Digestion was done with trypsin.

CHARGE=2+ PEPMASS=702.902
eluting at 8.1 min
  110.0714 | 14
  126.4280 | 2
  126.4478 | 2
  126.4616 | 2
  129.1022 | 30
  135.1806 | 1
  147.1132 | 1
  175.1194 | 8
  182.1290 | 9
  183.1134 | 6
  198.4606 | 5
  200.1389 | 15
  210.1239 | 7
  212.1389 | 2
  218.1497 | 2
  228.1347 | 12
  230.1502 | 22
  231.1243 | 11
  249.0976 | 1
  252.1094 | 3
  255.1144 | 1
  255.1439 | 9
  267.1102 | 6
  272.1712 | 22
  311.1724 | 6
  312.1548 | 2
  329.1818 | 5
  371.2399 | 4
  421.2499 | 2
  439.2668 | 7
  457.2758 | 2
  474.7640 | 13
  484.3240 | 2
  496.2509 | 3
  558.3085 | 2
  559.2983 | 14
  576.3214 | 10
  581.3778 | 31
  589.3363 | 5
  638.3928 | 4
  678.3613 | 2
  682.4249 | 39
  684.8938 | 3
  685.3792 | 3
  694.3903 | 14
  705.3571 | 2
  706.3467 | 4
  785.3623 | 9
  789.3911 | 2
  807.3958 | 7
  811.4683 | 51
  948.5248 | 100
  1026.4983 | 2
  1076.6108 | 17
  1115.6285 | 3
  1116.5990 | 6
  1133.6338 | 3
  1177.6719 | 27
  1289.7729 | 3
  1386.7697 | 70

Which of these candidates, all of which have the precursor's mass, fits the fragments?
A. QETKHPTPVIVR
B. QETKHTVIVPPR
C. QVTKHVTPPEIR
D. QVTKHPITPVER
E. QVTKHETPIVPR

E fits best. The counts of b and y ions that match are 1 for A, 4 for B, 11 for C, 10 for D and 16 for E.

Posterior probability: 0.99
Marked peaks:
110.0714	H immonium
175.1194	y1+
200.1389	a2+
210.1239	b2-H2O+
212.1389	internal TK-H2O
228.1347	b2+
230.1502	internal TK
249.0976	internal HE-H2O
255.1439	y2-NH3+
267.1102	internal HE
272.1712	y2+
311.1724	b3-H2O+
312.1548	b3-NH3+
329.1818	b3+
371.2399	y3+
439.2668	b4-H2O+
457.2758	b4+
474.7640	y8++
484.3240	y4+
496.2509	internal TKHE
558.3085	b10-H2O++
576.3214	b5-H2O+
581.3778	y5+
589.3363	y10++
682.4249	y6+
694.3903	precursor-NH3++
706.3467	b6-NH3+
807.3958	b7-NH3+
811.4683	y7+
948.5248	y8+
1076.6108	y9+
1115.6285	b10-H2O+
1116.5990	b10-NH3+
1133.6338	b10+
1177.6719	y10+